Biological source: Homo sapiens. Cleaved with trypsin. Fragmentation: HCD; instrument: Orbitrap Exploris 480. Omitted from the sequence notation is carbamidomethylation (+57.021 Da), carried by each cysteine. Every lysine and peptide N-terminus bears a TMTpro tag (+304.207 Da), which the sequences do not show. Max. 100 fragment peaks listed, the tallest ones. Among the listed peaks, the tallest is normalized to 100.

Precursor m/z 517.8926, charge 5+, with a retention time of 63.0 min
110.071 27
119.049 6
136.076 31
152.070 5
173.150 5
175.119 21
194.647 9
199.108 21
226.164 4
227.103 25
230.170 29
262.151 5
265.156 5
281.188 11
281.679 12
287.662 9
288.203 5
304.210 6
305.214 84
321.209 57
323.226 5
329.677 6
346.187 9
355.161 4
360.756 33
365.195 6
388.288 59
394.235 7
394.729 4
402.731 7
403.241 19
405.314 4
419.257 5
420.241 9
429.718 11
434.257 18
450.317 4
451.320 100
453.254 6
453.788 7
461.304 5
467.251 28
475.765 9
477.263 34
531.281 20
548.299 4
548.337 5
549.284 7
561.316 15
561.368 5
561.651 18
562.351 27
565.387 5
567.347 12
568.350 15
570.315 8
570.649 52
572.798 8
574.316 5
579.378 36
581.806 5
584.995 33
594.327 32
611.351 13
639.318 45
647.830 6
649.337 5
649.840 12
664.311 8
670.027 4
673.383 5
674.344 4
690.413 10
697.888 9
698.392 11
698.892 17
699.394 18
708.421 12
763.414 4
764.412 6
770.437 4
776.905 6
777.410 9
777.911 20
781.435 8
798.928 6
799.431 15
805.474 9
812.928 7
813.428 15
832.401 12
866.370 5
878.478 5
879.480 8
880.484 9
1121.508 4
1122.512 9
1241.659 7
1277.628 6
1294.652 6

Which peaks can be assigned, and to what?
| m/z | ion |
|---|---|
| 451.320 | y1 +K |
| 226.164 | y1++ |
| 579.378 | y2 +Q |
| 708.421 | y3 +E |
| 805.474 | y4 +P |
| 403.241 | y4++ |
| 420.241 | b1 +D |
| 346.187 | b3++ +RD |
| 402.731 | b4++ +L |
| 467.251 | b5++ +E |
| 531.281 | b6++ +Q |
| 581.806 | b7++ +T |
| 1277.628 | b8 +D |
| 639.318 | b8++ |
| 570.649 | b9+++ +K |
| 594.327 | b10+++ +A |
| 561.368 | y2-H2O |
| 562.351 | y2-NH3 |
| 281.679 | y2-NH3++ |
| 690.413 | y3-H2O |
| 394.235 | y4-H2O++ |
| 394.729 | y4-NH3++ |
| 674.344 | b3-NH3 |
| 572.798 | b7-H2O++ |
| 355.161 | internal PEQ |
| 305.214 | intact tag |

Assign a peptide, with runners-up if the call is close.
DRDLEQTDKAPEQK - secure

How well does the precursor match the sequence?
Referenced to the computed m/z of 517.8928, the error is -0.5 ppm.